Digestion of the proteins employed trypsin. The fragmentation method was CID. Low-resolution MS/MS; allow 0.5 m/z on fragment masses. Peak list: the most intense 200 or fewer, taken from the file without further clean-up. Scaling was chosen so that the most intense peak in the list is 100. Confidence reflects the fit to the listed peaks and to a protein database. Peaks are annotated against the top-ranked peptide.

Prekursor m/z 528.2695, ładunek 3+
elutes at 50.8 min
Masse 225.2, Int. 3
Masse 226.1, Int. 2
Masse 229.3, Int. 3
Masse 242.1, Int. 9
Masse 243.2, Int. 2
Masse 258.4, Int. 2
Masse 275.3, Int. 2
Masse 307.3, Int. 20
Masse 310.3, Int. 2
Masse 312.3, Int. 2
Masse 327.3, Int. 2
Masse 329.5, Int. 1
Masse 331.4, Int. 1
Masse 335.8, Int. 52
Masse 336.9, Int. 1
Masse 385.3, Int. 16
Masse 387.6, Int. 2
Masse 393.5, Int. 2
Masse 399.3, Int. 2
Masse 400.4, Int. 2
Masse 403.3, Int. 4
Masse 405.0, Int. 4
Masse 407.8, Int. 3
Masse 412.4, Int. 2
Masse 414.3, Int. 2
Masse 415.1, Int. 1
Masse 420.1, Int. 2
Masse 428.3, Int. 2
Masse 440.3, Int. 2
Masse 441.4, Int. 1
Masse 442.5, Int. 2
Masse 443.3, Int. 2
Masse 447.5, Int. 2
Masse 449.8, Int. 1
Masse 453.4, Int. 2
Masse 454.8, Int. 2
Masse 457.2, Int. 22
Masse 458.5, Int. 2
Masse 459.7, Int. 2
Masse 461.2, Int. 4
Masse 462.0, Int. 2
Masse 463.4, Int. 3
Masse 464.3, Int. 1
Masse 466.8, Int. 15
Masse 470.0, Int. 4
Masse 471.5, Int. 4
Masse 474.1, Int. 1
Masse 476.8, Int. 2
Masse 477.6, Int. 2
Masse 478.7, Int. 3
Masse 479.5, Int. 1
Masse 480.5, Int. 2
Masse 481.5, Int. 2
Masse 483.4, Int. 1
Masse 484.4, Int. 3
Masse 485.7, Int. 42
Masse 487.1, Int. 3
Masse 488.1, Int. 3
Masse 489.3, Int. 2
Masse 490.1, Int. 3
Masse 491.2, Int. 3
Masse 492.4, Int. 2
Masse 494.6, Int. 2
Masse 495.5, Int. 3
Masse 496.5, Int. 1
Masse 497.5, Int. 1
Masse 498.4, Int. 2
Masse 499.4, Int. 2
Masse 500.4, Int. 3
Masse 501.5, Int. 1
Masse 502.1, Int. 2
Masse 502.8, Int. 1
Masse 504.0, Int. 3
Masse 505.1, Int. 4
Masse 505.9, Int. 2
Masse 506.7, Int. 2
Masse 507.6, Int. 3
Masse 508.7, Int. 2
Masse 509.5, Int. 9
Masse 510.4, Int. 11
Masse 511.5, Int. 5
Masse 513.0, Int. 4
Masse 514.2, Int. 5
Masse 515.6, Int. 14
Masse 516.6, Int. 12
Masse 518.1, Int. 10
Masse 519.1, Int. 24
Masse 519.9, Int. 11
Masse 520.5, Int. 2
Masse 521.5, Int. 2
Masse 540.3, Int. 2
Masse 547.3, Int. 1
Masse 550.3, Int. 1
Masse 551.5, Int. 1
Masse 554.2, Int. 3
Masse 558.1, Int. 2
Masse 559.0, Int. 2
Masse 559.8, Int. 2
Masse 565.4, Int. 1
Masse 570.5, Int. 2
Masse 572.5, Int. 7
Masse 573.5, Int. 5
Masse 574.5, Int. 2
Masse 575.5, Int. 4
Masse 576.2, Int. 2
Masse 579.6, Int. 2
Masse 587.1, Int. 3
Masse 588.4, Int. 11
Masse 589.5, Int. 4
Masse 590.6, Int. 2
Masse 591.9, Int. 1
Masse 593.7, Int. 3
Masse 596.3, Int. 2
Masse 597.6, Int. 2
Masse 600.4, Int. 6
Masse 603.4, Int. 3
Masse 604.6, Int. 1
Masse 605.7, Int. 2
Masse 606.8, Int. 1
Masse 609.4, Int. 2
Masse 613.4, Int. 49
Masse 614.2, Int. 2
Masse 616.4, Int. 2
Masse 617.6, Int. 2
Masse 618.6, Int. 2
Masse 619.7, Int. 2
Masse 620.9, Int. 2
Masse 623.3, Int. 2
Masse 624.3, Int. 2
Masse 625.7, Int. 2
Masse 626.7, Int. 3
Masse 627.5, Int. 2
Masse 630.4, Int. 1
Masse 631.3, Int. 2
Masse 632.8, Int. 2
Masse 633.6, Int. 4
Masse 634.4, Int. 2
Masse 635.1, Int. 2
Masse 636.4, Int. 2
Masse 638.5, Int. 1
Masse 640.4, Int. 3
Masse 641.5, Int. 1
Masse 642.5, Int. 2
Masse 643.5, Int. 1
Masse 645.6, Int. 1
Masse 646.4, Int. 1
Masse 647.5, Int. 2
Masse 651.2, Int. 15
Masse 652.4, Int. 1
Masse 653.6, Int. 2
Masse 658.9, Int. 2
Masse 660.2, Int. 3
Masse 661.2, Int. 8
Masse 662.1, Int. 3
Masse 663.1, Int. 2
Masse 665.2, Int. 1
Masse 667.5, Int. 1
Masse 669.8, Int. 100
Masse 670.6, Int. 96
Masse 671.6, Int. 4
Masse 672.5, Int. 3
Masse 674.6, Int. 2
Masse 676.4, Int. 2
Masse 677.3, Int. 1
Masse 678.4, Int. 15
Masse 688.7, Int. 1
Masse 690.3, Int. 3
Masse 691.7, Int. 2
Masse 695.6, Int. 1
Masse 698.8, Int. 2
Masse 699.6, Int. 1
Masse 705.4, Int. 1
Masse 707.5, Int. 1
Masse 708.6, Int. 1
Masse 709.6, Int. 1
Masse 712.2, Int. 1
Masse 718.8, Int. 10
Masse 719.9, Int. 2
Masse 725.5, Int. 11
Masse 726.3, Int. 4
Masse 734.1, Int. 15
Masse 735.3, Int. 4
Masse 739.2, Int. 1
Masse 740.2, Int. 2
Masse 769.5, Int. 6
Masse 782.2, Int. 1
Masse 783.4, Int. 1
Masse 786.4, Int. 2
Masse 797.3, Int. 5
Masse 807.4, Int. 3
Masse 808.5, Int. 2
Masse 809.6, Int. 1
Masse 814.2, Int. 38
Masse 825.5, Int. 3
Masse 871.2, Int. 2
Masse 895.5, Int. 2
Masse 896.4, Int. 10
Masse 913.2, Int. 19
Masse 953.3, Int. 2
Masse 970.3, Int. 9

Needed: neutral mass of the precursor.
Using (m/z − 1.00728) × 3, the mass is 1581.787 Da.

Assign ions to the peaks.
403.3 is y3 +QQK, 613.4 is y5 +PI, 307.3 is y5^2+, 670.6 is y6 +G, 335.8 is y6^2+, 769.5 is y7 +V, 385.3 is y7^2+, 466.8 is y8^2+ +Y, 678.4 is y11^2+ +EMY, 488.1 is b4, 651.2 is b5 +Y, 814.2 is b6 +Y, 913.2 is b7 +V, 457.2 is b7^2+, 970.3 is b8 +G, 485.7 is b8^2+, 718.8 is b12^2+, 614.2 is y5 iso1, 652.4 is b5 iso1, 671.6 is y6 iso1

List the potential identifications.
* LNEMYYVGPIQQK: almost certain, 99%